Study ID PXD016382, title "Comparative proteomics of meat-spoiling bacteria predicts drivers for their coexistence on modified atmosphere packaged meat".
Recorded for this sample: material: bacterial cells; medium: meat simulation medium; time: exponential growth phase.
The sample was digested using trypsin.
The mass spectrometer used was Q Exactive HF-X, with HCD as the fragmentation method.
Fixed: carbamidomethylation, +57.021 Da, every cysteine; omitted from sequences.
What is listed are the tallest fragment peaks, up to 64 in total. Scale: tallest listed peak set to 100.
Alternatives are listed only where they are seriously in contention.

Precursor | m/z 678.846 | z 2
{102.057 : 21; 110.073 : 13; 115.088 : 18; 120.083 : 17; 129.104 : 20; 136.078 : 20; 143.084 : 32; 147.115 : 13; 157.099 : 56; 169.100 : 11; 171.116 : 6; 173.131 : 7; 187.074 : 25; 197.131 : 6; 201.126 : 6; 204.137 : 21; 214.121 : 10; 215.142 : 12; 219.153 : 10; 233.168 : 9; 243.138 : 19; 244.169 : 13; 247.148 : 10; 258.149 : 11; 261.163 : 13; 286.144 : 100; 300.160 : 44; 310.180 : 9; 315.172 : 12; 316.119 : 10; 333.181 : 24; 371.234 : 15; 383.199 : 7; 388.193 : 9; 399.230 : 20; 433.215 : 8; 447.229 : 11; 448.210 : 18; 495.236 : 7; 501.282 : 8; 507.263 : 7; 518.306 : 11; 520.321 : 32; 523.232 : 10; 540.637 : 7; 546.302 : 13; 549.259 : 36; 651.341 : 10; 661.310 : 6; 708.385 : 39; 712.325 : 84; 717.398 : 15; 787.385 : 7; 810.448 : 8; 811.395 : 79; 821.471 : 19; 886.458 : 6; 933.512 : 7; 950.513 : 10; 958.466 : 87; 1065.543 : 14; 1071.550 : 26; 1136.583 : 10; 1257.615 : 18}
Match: VGELFVYTDEGK
Conf.: 99%
Chemical formula: C62H93N13O21
From protein: GNAT family N-acetyltransferase (BTBSAS_10190, A0A1D2K000)
Location: 48-59
Observed mass: 1355.677 Da
What each peak is:
- y1, 147.115
- y2, 204.137
- y3, 333.181
- y4, 448.210
- y5, 549.259
- y6, 712.325
- y7, 811.395
- y8, 958.466
- y9, 1071.550
- y11, 1257.615
- b2, 157.099
- b3, 286.144
- b4, 399.230
- b5, 546.302
- y3-18, 315.172
- a2, 129.104
- a3, 258.149
- a4, 371.234
- a5, 518.306
- int. GE, 187.074
- int. EL-28, 215.142
- int. FV-28, 219.153
- int. LF-28, 233.168
- int. EL, 243.138
- int. FV, 247.148
- int. LF, 261.163
- int. GEL, 300.160
- int. GELF, 447.229
- imm. E, 102.057
- imm. F, 120.083
- imm. Y, 136.078